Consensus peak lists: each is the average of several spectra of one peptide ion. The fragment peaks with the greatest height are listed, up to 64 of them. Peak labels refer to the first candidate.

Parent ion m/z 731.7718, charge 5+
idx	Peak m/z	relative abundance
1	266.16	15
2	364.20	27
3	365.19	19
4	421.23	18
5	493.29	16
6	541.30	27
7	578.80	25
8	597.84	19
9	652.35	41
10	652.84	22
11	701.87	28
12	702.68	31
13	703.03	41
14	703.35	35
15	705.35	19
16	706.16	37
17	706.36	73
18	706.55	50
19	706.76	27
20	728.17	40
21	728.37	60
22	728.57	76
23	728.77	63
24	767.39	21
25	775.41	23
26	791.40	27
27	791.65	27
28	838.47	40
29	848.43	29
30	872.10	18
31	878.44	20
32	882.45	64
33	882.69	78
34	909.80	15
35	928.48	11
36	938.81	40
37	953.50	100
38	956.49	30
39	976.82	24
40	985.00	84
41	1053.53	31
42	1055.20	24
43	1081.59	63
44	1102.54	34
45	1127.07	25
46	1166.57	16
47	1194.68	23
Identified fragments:
266.16  b2
364.20  b6^2
365.19  internal-HNL
421.23  b7^2
493.29  b4
541.30  y10^2
578.80  b10^2
597.84  y11^2
701.87  b12^2
702.68  y21^3
703.03  y21^3+i
703.35  y21^3+2i
706.16  y33^5
706.36  y33^5+i
706.55  y33^5+2i
706.76  y33^5+3i
728.17  prec-H2O^5
728.37  prec-NH3^5
728.57  prec-NH3^5+i
728.77  prec-NH3^5+2i
775.41  b13^2
838.47  y8
872.10  y25^3
909.80  y26^3
928.48  b8
938.81  y27^3
953.50  y9
956.49  y19^2
976.82  y28^3
985.00  y20^2
1053.53  y21^2
1081.59  y10
1102.54  b21^2
1127.07  y22^2
1166.57  b22^2
1194.68  y11
Peptide: KHNLPHNSLN(deam)FVFHGGSGSTAQEIKDSVSYGVVK
P(correct): 0.90
Other contenders: KHNLPHN(deam)SLNFVFHGGSGSTAQEIKDSVSYGVVK [0.05]
Same sequence; the site is what is uncertain.
PTMs: deamidation on N10; Molecular formula: C162H248N46O51; Theoretical neutral mass: 3653.8227 Da; Bonds covered: 18 of 33

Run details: Sample organism: Escherichia coli. The technique used to fragment the peptides was HCD.